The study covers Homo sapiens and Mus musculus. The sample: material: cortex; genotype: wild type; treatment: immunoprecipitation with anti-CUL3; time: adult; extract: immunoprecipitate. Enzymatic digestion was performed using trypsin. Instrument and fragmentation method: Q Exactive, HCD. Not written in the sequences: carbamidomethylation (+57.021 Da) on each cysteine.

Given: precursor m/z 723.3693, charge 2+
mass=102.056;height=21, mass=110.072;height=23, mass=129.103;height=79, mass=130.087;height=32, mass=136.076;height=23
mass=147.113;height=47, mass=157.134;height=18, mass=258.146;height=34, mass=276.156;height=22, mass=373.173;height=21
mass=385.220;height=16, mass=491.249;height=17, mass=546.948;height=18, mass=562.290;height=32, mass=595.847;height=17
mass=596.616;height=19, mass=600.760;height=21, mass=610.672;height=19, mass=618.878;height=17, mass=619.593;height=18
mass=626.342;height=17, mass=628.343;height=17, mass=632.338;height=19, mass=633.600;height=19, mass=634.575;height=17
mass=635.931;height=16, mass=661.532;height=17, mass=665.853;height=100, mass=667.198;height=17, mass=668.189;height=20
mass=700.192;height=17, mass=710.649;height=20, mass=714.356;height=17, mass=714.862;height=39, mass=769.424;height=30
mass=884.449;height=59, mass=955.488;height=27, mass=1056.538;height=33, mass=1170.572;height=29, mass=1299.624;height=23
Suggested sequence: DLRLAAEDATNEK (0.99)
PTMs: none; Formula: C59H100N18O24; Calculated monoisotopic mass: 1444.7158 Da; Explained intensity: 64%; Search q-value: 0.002; Neutral mass: 1444.724 Da; Order not shown by the fragments: L2-R3, L4-E7
Assignments:
102.056	immonium E
129.103	y(1)-H2O
130.087	y(1)-NH3
147.113	y(1)
258.146	y(2)-H2O
276.156	y(2)
373.173	y(3)-NH3
385.220	b(3)
491.249	y(4)
562.290	y(5)
665.853	y(12)++
714.356	prec-H2O++
714.862	prec-NH3++
769.424	b(7)
884.449	b(8)
955.488	b(9)
1056.538	b(10)
1170.572	b(11)
1299.624	b(12)